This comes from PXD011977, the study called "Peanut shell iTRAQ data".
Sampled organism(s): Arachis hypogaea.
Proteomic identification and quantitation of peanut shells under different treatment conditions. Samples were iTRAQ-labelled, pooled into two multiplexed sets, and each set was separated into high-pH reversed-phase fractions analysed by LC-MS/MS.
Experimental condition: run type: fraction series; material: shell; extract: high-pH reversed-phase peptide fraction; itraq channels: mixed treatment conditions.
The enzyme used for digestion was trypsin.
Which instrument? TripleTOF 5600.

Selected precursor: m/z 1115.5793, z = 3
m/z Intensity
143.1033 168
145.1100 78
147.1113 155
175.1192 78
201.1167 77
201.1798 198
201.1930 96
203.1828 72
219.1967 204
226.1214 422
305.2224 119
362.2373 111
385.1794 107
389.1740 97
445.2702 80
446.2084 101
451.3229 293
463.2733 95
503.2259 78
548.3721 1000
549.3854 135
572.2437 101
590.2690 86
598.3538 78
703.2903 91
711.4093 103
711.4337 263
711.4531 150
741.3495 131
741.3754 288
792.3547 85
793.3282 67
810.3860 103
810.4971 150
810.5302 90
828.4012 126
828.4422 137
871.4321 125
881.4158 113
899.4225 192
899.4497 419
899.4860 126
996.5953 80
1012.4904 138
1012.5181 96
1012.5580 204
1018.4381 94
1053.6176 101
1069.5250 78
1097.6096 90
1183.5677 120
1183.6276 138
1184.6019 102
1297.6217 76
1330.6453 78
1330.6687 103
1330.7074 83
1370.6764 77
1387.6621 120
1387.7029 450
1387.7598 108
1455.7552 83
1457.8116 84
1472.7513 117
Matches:
- [+304.2054]-GTYDSAIGNFGIPQYGGSMAGSVVYPK[+304.2054] (high)
Chemical formula: C137[13C]14H230N36[15N]2O45S; Theoretical neutral mass: 3343.7008 Da; Mass error: +4.6 ppm; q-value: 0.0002; Measured neutral mass: 3343.716 Da; Order not fixed by the main ion series: Y3-D4, G8-N9, I12-A20, S22-V23
Ion assignments: y2 at 548.3721, b6 at 899.4497, y1 at 451.3229, b4 at 741.3754, y3 at 711.4337, y4 at 810.4971, b5 at 828.4012, b11 at 1387.6621, b9 at 1183.5677, b6-H2O at 881.4158, b1 at 362.2373, b5-H2O at 810.3860, b10 at 1330.6687, y7 at 1053.6176, b7 at 1012.5181, b2 at 463.2733, y6 at 996.5953, b2-H2O at 445.2702, a3 at 598.3538, int PQYGG at 503.2259, b11-NH3 at 1370.6764